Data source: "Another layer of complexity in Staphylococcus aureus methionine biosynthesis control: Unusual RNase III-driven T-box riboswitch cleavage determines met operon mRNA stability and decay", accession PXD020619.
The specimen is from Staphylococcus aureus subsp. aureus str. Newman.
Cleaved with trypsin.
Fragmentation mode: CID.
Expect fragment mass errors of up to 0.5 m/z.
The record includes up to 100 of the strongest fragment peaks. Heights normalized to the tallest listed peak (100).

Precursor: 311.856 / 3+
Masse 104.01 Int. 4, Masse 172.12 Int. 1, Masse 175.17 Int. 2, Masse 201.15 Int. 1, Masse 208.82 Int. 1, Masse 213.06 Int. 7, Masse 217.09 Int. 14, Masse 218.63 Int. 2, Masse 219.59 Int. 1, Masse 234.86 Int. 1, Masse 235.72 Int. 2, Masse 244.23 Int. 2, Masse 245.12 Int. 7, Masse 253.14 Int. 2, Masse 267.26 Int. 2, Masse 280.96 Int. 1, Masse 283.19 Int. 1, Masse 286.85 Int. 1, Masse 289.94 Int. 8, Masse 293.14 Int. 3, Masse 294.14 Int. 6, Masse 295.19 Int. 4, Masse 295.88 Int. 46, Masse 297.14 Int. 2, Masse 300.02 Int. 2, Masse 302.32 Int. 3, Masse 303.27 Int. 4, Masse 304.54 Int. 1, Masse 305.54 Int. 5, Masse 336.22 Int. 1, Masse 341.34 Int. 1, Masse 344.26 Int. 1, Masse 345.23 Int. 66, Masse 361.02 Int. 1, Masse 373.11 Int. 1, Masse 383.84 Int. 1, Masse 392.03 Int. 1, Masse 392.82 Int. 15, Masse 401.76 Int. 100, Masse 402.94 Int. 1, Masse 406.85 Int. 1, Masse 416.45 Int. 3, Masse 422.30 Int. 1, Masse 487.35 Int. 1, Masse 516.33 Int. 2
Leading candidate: MLTTAIKR
Est. probability: 99%
Modifications: none; Calculated mass: 932.5477 Da; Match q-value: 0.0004; Protein: Small ribosomal subunit protein bS18 (rpsR, A6QE49); Position in protein: 59-66
Peak assignments: y1 (175.17), a2 (217.09), y4++ (244.23), b2 (245.12), y2 (303.27), y6++ (345.23), y7-H2O++ (392.82), y7++ (401.76), y3 (416.45)